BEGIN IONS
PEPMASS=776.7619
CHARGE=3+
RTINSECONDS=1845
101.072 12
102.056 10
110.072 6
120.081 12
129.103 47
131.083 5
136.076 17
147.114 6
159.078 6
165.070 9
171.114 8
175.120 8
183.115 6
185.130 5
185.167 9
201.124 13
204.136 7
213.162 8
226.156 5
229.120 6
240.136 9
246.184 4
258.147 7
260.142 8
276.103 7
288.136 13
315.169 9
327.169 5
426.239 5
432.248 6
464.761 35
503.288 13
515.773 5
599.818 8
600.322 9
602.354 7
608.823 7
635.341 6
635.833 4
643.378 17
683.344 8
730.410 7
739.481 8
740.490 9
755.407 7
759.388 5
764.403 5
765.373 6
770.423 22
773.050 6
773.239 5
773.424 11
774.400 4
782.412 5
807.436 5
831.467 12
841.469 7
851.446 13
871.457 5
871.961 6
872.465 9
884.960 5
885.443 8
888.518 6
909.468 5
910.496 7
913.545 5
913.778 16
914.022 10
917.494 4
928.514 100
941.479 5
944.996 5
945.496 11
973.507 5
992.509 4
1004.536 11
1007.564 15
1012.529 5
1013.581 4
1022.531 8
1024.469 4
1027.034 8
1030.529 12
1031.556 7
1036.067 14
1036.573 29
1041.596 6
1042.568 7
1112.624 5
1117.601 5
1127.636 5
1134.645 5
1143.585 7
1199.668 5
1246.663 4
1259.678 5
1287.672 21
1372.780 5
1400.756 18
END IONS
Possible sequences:
#1 SGIGPVTRFDVSALPTQVAGEVK: very high, 99%
PTMs: none
Molecular formula: C103H170N28O33
Monoisotopic mass: 2327.2485 Da
Precursor mass error: +6.6 ppm
Share of listed intensity explained: 50%
Cleavages seen: 14 of 22
From protein: 3-oxoacyl-[acyl-carrier-protein] synthase 2 (DEACI_0867, A0A8S0WQM3)
Measured neutral mass: 2327.264 Da
Fragment annotation: y1 (147.114); y2 (246.184); y4 (432.248); y5 (503.288); y6 (602.354); y7 (730.410); y8 (831.467); y9 (928.514); y9++ (464.761); y10 (1041.596); y11 (1112.624); y12 (1199.668); y19++ (1007.564); y20++ (1036.067); b3 (258.147); b4 (315.169); b10 (1030.529); b10++ (515.773); b12++ (608.823); b13 (1287.672); b14 (1400.756); y1-H2O (129.103); y9-H2O (910.496); b3-H2O (240.136); b10-H2O (1012.529); b12-H2O++ (599.818); b13-H2O++ (635.341); b13-NH3++ (635.833); a13 (1259.678); internal-PTQ (327.169); internal-PTQV (426.239); imm. Q (101.072); imm. E (102.056); imm. F (120.081); b12-H2O++ isotope (600.322); y20++ isotope (1036.573)

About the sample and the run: The sample material stems from Acididesulfobacillus acetoxydans. Sample conditions: strain: DSM 29876; material: cells; medium: anoxic basal medium with glycerol and yeast extract; time: mid-exponential phase; treatment: nitrate as electron acceptor (20 mM nitrate). The protease used was trypsin. Measured on Orbitrap Exploris 480 (HCD).